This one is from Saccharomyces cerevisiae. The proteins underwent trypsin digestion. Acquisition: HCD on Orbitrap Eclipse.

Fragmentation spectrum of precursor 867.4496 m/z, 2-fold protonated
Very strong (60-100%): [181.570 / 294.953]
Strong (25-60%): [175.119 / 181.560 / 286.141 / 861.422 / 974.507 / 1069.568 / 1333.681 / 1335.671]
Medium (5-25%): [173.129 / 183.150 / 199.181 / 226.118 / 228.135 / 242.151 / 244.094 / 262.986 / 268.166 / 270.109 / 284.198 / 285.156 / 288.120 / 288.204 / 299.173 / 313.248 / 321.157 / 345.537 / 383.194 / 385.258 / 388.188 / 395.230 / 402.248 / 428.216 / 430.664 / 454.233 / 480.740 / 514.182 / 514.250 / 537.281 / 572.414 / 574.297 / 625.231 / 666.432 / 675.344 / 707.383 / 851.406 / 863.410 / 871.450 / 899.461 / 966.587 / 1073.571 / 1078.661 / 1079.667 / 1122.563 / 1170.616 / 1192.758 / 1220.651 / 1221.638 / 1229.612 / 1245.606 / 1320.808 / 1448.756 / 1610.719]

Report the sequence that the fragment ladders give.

A neutral mass of 1732.885 Da follows from the precursor at m/z 867.4496 with charge 2+.

The y series is read from the C-terminus and starts from water plus a proton (19.018):
y1 175.119: +156.101 = R
y2 288.204: +113.085 = L/I
y3 402.248: +114.044 = N
y5 574.297: +172.049 = a gap that may be D + G (this step gives no order)
y6 675.344: +101.047 = T
y7 861.422: +186.078 = W
y8 974.507: +113.085 = L/I
y9 1073.571: +99.064 = V
y10 1220.651: +147.080 = F
y11 1335.671: +115.020 = D
y12 1448.756: +113.085 = L/I
From the final y ion to the full peptide (MH+): 285.14 = a gap that may be E + R, or V + W (this step gives no order)

b ladder from the N-terminus, baseline proton = 1.007:
b2 286.141: +285.134 = a gap that may be E + R, or V + W (this step gives no order)
b4 514.250: +228.109 = a gap that may be D + L/I, or E + V, or M + P (this step gives no order)

Sequence with mass gaps: <gap 285.134>LDFVLWT<gap 172.049>NLR. Any L could be I.

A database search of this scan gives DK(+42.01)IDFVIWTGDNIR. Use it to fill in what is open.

285.134 Da is DK(+42.01), whose residues add up to 285.132.
172.049 Da is GD, whose residues add up to 172.048.
Calculated mass 1732.878 Da; observed 1732.885 Da.

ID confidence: near certain
Fragment annotation:
175.12 → y1
288.20 → y2
402.25 → y3
574.30 → y5
675.34 → y6
861.42 → y7
974.51 → y8
1073.57 → y9
1220.65 → y10
1335.67 → y11
1448.76 → y12
286.14 → b2
514.25 → b4